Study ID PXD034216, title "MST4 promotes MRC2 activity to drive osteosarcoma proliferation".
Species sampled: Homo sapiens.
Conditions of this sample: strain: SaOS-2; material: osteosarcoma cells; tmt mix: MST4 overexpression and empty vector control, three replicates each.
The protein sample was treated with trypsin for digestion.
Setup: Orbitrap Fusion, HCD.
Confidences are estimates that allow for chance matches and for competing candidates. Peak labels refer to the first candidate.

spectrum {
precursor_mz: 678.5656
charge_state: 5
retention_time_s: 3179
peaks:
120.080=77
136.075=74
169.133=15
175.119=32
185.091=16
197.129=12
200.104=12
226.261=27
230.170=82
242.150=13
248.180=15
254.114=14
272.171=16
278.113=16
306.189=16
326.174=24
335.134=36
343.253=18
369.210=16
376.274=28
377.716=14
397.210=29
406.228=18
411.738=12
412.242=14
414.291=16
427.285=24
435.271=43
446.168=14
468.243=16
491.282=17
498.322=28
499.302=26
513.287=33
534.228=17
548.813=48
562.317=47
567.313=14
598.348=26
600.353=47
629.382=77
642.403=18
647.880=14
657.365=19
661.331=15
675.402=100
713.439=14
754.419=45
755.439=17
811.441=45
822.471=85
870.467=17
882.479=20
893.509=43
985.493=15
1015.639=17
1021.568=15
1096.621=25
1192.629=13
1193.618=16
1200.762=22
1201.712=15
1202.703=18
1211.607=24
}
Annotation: y1 at 175.119; y2 at 272.171; y5 at 499.302; y6 at 600.353; y7 at 657.365; y8 at 754.419; y8²⁺ at 377.716; y9 at 811.441; y9²⁺ at 406.228; y10 at 882.479; y15 at 1211.607; b2 at 185.091; b4 at 629.382; b8²⁺ at 513.287; b9 at 1096.621; b9²⁺ at 548.813; b10²⁺ at 598.348; b11²⁺ at 647.880; y15-H2O at 1193.618; b3-H2O at 254.114; b4-H2O²⁺ at 306.189; int AAV at 242.150; int PVEA at 397.210; int PVEAA at 468.243; int PVEAAV at 567.313; tag ion at 230.170
Top hit: [Acetyl]-AASK[TMT6plex]PVEAAVVAAAVPSSGSGVGGGGTAGPGTGGLPR [very likely]
Formula: C142[13C]4H243N42[15N]O49
Calculated mass: 3387.7949 Da
Precursor error: -1.0 ppm
Cleavages seen: 15 of 36
Protein: Mitochondrial import receptor subunit TOM70 (TOMM70, O94826)
Taxon: Homo sapiens
Residues the ladder does not order: A1-A2, S3-K4, P5-A8, A12-V22, G23-T27, G33-L35